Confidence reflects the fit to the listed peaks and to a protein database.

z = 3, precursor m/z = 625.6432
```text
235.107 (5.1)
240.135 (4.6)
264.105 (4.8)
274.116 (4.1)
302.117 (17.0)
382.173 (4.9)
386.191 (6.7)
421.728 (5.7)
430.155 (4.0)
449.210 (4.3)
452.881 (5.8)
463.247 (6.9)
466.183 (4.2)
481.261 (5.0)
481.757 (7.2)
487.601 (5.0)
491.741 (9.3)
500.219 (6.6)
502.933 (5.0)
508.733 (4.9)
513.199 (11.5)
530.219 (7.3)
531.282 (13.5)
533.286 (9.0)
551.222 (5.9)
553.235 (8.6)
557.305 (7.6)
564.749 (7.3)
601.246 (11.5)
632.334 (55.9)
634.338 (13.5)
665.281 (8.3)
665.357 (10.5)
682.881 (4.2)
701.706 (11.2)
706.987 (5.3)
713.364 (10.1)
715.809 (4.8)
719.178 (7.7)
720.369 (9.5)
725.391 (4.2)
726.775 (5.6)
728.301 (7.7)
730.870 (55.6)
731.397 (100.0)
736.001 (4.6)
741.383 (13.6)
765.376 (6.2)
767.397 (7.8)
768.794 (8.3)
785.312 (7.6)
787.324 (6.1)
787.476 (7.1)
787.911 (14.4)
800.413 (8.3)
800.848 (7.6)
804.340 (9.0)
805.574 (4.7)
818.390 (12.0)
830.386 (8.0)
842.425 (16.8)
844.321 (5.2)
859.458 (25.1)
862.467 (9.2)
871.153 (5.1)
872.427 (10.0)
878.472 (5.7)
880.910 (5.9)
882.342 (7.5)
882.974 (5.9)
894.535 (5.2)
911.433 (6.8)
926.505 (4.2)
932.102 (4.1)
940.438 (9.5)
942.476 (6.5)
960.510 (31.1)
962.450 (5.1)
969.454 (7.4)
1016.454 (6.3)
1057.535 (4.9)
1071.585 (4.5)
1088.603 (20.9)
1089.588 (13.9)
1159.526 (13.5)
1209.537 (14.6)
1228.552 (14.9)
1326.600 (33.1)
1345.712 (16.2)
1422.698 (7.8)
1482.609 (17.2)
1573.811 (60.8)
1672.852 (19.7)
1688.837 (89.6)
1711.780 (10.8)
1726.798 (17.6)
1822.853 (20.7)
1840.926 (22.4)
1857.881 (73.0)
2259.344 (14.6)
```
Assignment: WDLDQEKTQVTELNR, firm
Modified residues: none; Precursor error: -4.9 ppm; Share of listed intensity explained: 42%; Bonds covered: 10 of 14; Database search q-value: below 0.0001; Taxon: Homo sapiens; Precursor neutral mass: 1873.908 Da; Stretches of unproven order: Q5-E6, E12-R15
Labelled peaks:
731.397 → y6+
1688.837 → y14+
1573.811 → y13+
632.334 → y5+
730.870 → y12++
960.510 → y8+
859.458 → y7+
1088.603 → y9+
302.117 → b2+
842.425 → y7-NH3+
1345.712 → y11+
531.282 → y4+
530.219 → b4+
500.219 → b8-NH3++
1016.454 → b8+
787.324 → b6+
421.728 → y7-NH3++
508.733 → b8++
1071.585 → y9-NH3+
449.210 → b7-H2O++
274.116 → a2+

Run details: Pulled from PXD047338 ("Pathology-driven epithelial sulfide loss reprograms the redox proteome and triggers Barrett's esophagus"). This sample is of Homo sapiens origin. Recorded for this sample: material: esophageal biopsy. Protein cleavage by trypsin. Instrument: timsTOF Pro 2.